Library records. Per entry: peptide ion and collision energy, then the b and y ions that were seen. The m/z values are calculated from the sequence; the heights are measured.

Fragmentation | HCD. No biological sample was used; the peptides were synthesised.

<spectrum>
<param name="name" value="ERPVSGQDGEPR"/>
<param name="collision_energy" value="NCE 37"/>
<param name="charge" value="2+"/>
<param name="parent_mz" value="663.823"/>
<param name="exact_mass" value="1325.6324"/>
<mz_values>272.172 1041.496 458.236 1055.475 869.411 599.302 286.151 845.375 175.119 521.252 944.443 758.343 926.433 573.263</mz_values>
<intensity_values>100 88 75 58 54 46 35 28 23 17 12 11 11 8</intensity_values>
<annotation>"y2" "y10" "y4" "b10" "b8" "y11 2+" "b2" "y8" "y1" "y10 2+" "y9" "y7" "b9" "y5"</annotation>
</spectrum>

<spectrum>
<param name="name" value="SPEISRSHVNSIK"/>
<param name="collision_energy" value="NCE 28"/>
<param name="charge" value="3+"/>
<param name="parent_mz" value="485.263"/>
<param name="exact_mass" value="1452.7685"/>
<mz_values>635.349 570.828 514.286 683.875 185.092 147.113 597.797 314.135 554.281 560.340 427.219 461.272 497.259 447.725 654.339</mz_values>
<intensity_values>100 49 24 20 16 13 13 11 9 7 4 4 4 2 2</intensity_values>
<annotation>"y11 2+" "y10 2+" "y9 2+" "y12 2+" "b2" "y1" "b11 2+" "b3" "b10 2+" "y5" "b4" "y4" "b9 2+" "b8 2+" "b12 2+"</annotation>
</spectrum>

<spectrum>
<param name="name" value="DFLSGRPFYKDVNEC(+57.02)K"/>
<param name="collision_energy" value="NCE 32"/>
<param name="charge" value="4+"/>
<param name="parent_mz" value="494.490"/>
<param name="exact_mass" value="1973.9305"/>
<mz_values>533.924 571.619 800.383 764.324 263.103 307.143 147.113 550.229 649.297 756.867 504.914 528.245 650.306 446.713 892.419 436.186 376.187 1055.483</mz_values>
<intensity_values>100 91 78 56 53 53 38 31 25 22 16 16 16 12 12 9 3 3</intensity_values>
<annotation>"y13 3+" "y14 3+" "y13 2+" "y6" "b2" "y2" "y1" "y4" "y5" "y12 2+" "y12 3+" "y8 2+" "y10 2+" "y7 2+" "y7" "y3" "b3" "y8"</annotation>
</spectrum>

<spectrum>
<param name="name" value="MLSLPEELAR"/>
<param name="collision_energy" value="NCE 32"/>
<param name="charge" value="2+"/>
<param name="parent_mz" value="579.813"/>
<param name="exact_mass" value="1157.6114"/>
<mz_values>714.378 914.494 245.132 332.164 357.693 827.462 1027.578 175.119 488.283 359.240 617.325 414.235</mz_values>
<intensity_values>100 74 22 19 17 12 9 5 5 3 3 2</intensity_values>
<annotation>"y6" "y8" "b2" "b3" "y6 2+" "y7" "y9" "y1" "y4" "y3" "y5" "y7 2+"</annotation>
</spectrum>

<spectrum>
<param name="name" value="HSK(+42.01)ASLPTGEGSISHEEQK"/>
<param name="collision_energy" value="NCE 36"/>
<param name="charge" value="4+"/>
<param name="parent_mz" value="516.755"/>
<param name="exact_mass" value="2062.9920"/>
<mz_values>553.273 147.113 757.348 225.098 666.357 466.241 395.204 670.315 277.140 533.257 507.746 651.302 275.171 699.828 554.275 600.778 466.888 870.432 1014.485 1200.549 185.096 198.106</mz_values>
<intensity_values>100 85 79 50 47 46 44 40 39 35 32 30 29 28 25 24 13 13 13 10 8 7</intensity_values>
<annotation>"b5" "y1" "y6" "b2" "b6" "b4" "b3" "y5" "b5 2+" "y4" "y9 2+" "y12 2+" "y2" "y13 2+" "b11 2+" "y11 2+" "y13 3+" "y7" "y9" "y11" "b5 3+" "b3 2+"</annotation>
</spectrum>

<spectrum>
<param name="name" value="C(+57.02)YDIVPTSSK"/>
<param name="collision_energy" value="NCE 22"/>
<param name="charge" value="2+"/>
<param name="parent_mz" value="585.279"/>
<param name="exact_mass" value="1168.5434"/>
<mz_values>519.277 846.457 618.346 439.128 324.101 552.212 651.281 731.430 1009.520 321.177 422.225 147.113 234.145</mz_values>
<intensity_values>100 92 55 46 37 31 24 24 8 4 3 2 2</intensity_values>
<annotation>"y5" "y8" "y6" "b3" "b2" "b4" "b5" "y7" "y9" "y3" "y4" "y1" "y2"</annotation>
</spectrum>

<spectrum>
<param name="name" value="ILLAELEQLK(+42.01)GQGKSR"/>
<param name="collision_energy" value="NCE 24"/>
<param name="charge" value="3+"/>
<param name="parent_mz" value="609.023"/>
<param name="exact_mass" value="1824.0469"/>
<mz_values>799.947 743.405 227.175 707.886 856.489 643.365 340.259 586.823 632.347 411.297 522.301 802.453</mz_values>
<intensity_values>100 38 19 16 16 7 4 4 2 1 1 1</intensity_values>
<annotation>"y14 2+" "y13 2+" "b2" "y12 2+" "y15 2+" "y11 2+" "b3" "y10 2+" "y6" "b4" "y9 2+" "y7"</annotation>
</spectrum>

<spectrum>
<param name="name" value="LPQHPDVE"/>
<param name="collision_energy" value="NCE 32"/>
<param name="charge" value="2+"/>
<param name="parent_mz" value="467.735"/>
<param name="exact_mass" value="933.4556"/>
<mz_values>148.060 821.379 411.193 459.209 344.674 688.341 247.129 596.267 476.262 724.326 787.410 211.144 339.203 362.156 394.208</mz_values>
<intensity_values>100 90 79 65 44 42 37 32 30 14 13 12 6 4 4</intensity_values>
<annotation>"y1" "y7" "y7 2+" "y4" "b6 2+" "b6" "y2" "y5" "b4" "y6" "b7" "b2" "b3" "y3" "b7 2+"</annotation>
</spectrum>

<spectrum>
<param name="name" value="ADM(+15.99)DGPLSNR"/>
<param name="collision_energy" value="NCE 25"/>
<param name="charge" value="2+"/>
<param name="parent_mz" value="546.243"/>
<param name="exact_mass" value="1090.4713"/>
<mz_values>453.211 643.352 376.194 758.379 586.331 510.724 449.134 334.107 289.162 506.155 716.292 905.415 489.278 187.071 175.119 803.324 603.208 917.367 1020.441 293.669</mz_values>
<intensity_values>100 90 86 82 77 36 31 30 23 20 19 15 13 9 8 4 2 2 2 1</intensity_values>
<annotation>"y8 2+" "y6" "y3" "y7" "y5" "y9 2+" "b4" "b3" "y2" "b5" "b7" "y8" "y4" "b2" "y1" "b8" "b6" "b9" "y9" "y5 2+"</annotation>
</spectrum>

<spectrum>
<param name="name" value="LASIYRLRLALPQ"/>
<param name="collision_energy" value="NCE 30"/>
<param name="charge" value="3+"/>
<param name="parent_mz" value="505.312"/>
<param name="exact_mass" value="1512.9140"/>
<mz_values>635.903 665.404 244.129 700.922 579.361 147.076 185.128 543.843 487.301 684.430</mz_values>
<intensity_values>100 54 43 43 22 18 8 5 3 2</intensity_values>
<annotation>"b11 2+" "y11 2+" "y2" "y12 2+" "b10 2+" "y1" "b2" "b9 2+" "b8 2+" "b12 2+"</annotation>
</spectrum>

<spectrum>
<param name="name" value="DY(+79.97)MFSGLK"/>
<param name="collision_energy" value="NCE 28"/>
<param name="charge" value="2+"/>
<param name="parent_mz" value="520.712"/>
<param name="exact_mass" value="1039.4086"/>
<mz_values>682.359 359.064 551.319 404.250 147.113 317.218 490.104 925.389 260.197 637.173 781.226 724.205</mz_values>
<intensity_values>100 84 71 47 24 23 20 11 7 4 3 1</intensity_values>
<annotation>"y6" "b2" "y5" "y4" "y1" "y3" "b3" "y7" "y2" "b4" "b6" "b5"</annotation>
</spectrum>